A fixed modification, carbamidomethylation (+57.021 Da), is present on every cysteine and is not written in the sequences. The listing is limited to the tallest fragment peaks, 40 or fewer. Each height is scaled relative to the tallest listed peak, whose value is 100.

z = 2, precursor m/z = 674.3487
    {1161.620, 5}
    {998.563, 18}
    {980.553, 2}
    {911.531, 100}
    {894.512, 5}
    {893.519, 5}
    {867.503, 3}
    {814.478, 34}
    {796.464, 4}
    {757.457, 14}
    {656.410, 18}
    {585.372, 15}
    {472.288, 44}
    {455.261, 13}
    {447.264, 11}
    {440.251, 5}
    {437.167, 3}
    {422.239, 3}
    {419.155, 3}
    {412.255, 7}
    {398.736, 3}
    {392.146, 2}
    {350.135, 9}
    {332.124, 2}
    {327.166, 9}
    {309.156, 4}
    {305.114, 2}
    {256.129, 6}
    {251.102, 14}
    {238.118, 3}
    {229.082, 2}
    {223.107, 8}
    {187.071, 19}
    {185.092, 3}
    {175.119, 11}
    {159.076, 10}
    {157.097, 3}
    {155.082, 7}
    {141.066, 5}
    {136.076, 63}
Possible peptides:
- GEYSPGTALPSLR (0.99)
PTMs: none
Formula: C59H94N16O20
Error: -0.1 ppm
Backbone bonds with an ion: 9 of 12
Precursor neutral mass: 1346.683 Da
Residues the ladder does not order: G1-E2, P10-L12
Peak labels:
    {1161.620, 5} "y11"
    {998.563, 18} "y10"
    {980.553, 2} "y10-H2O"
    {911.531, 100} "y9"
    {894.512, 5} "y9-NH3"
    {893.519, 5} "y9-H2O"
    {867.503, 3} "none"
    {814.478, 34} "y8"
    {796.464, 4} "y8-H2O"
    {757.457, 14} "y7"
    {656.410, 18} "y6"
    {585.372, 15} "y5"
    {472.288, 44} "y4"
    {455.261, 13} "y4-NH3"
    {447.264, 11} "y9-H2O++"
    {440.251, 5} "int. PGTAL"
    {437.167, 3} "b4"
    {422.239, 3} "none"
    {419.155, 3} "b4-H2O"
    {412.255, 7} "none"
    {398.736, 3} "y8-H2O++"
    {392.146, 2} "none"
    {350.135, 9} "b3"
    {332.124, 2} "b3-H2O"
    {327.166, 9} "int. PGTA"
    {309.156, 4} "none"
    {305.114, 2} "none"
    {256.129, 6} "int. PGT"
    {251.102, 14} "int. YS"
    {238.118, 3} "int. PGT-H2O"
    {229.082, 2} "none"
    {223.107, 8} "int. YS-CO"
    {187.071, 19} "b2"
    {185.092, 3} "int. SP"
    {175.119, 11} "y1"
    {159.076, 10} "a2"
    {157.097, 3} "int. SP-CO"
    {155.082, 7} "int. PG"
    {141.066, 5} "none"
    {136.076, 63} "imm Y"

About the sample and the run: Sample details: run type: standard. The data were collected using HCD fragmentation. Sample: chemically synthesised peptides.